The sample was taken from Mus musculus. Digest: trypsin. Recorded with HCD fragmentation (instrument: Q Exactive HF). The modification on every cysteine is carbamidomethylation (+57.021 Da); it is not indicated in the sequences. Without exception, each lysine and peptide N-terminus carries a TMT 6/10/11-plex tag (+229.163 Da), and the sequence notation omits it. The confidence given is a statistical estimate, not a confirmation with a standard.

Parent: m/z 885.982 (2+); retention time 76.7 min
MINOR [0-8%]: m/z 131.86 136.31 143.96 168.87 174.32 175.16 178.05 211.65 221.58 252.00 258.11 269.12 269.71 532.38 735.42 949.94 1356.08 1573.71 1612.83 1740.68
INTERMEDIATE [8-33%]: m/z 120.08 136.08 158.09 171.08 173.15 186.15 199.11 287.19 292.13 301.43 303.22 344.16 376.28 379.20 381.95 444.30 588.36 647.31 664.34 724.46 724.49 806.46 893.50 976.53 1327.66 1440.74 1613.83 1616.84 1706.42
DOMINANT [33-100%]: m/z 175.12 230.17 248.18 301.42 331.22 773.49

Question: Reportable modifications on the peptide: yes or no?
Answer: No, none.

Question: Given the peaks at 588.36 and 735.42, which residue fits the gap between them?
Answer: Peak-to-peak difference 147.06; matches phenylalanine (F), residue mass 147.07.

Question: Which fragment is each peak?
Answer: {"immonium F": 120.08, "immonium Y": 136.08, "y1-NH3": 158.09, "y1": 175.12, "cleaved tag": 230.17, "internal GSF": 292.13, "a1": 303.22, "b1": 331.22, "b2": 444.30, "b4": 588.36, "y5-NH3": 647.31, "y5": 664.34, "b5": 735.42, "b6": 806.46, "b7": 893.50, "b8-H2O": 976.53, "y12": 1327.66, "y13": 1440.74}

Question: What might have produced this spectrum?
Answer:
#1 TIGSFASTLPTYQR	99%

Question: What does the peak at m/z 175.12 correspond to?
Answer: The peak at m/z 175.12 comes from y1, that is, the last residue (R), charge 1+.

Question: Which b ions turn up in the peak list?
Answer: b1, b2, b4, b5, b6 and b7.

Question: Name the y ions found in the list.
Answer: y1, y5, y12 and y13.